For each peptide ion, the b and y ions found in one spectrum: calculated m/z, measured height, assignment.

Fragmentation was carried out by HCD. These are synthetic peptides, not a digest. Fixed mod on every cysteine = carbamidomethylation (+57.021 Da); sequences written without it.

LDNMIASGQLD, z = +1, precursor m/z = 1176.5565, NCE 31
```text
[134.0448,4] "y_1"
[229.1183,5] "b_2"
[247.1288,7] "y_2"
[343.1612,100] "b_3"
[474.2017,89] "b_4"
[519.2409,8] "y_5"
[587.2858,22] "b_5"
[590.2780,17] "y_6"
[658.3229,18] "b_6"
[703.3621,6] "y_7"
[745.3549,11] "b_7"
[802.3763,5] "b_8"
[930.4349,14] "b_9"
```

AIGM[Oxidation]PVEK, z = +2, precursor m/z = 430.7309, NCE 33
```text
[147.1128,19] "y_1"
[185.1284,16] "b_2"
[242.1499,8] "b_3"
[276.1554,21] "y_2"
[375.2238,5] "y_3"
[389.1853,1] "b_4"
[395.2124,1] "y_7^2+"
[472.2766,100] "y_4"
[585.3065,2] "b_6"
[619.3120,4] "y_5"
[676.3334,93] "y_6"
[789.4175,4] "y_7"
```

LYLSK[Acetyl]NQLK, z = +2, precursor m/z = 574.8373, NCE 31
```text
[147.1128,6] "y_1"
[260.1969,4] "y_2"
[277.1547,51] "b_2"
[380.2216,4] "y_6^2+"
[388.2554,4] "y_3"
[390.2387,4] "b_3"
[436.7636,13] "y_7^2+"
[502.2984,14] "y_4"
[518.2953,2] "y_8^2+"
[672.4039,16] "y_5"
[759.4359,80] "y_6"
[872.5200,100] "y_7"
[889.4778,2] "b_7"
[1035.5834,19] "y_8"
```

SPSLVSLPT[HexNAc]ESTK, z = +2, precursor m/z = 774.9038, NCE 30
```text
[147.1128,4] "y_1"
[185.0921,66] "b_2"
[248.1605,5] "y_2"
[272.1241,67] "b_3"
[335.1925,20] "y_3"
[385.2082,100] "b_4"
[464.2351,12] "y_4"
[484.2766,83] "b_5"
[571.3086,25] "b_6"
[684.3926,18] "b_7"
[865.4149,76] "y_6"
[978.4990,21] "y_7"
[1065.5310,85] "y_8"
[1164.5994,50] "y_9"
[1277.6835,8] "y_10"
[1364.7156,12] "y_11"
```

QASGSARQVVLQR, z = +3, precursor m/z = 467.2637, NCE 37
```text
[175.1190,37] "y_1"
[200.1030,4] "b_2"
[303.1775,10] "y_2"
[416.2616,36] "y_3"
[443.2305,2] "b_9^2+"
[449.7827,5] "y_7^2+"
[485.3012,15] "y_8^2+"
[515.3300,36] "y_4"
[528.8173,24] "y_9^2+"
[549.3067,4] "b_11^2+"
[557.3280,50] "y_10^2+"
[600.8440,100] "y_11^2+"
[614.3984,14] "y_5"
[636.3625,28] "y_12^2+"
[742.4570,16] "y_6"
```

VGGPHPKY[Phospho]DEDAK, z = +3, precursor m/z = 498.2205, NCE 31
```text
[147.1128,5] "y_1"
[157.0972,4] "b_2"
[218.1499,18] "y_2"
[333.1768,2] "y_3"
[448.2303,2] "b_5"
[462.2195,3] "y_4"
[516.2209,2] "b_9^2+"
[523.2155,6] "y_8^2+"
[591.7450,3] "y_9^2+"
[638.2557,7] "b_11^2+"
[640.2714,4] "y_10^2+"
[668.7821,13] "y_11^2+"
[697.2928,100] "y_12^2+"
[820.2761,1] "y_6"
[1045.4238,13] "y_8"
```

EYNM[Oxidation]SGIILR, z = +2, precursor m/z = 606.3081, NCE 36
```text
[175.1190,46] "y_1"
[288.2030,40] "y_2"
[293.1132,11] "b_2"
[401.2871,60] "y_3"
[403.2336,1] "y_7^2+"
[407.1561,6] "b_3"
[460.2551,1] "y_8^2+"
[514.3712,19] "y_4"
[554.1915,1] "b_4"
[571.3926,72] "y_5"
[658.4246,100] "y_6"
[805.4600,15] "y_7"
[919.5030,17] "y_8"
```

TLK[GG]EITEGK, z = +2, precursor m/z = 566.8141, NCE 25
```text
[147.1128,7] "y_1"
[204.1343,24] "y_2"
[215.1390,30] "b_2"
[333.1768,10] "y_3"
[434.2245,25] "y_4"
[457.2769,32] "b_3"
[459.7482,69] "y_7^2+"
[516.2902,24] "y_8^2+"
[547.3086,14] "y_5"
[586.3195,8] "b_4"
[676.3512,49] "y_6"
[699.4036,10] "b_5"
[800.4512,6] "b_6"
[918.4891,100] "y_7"
[929.4938,10] "b_7"
[986.5153,4] "b_8"
```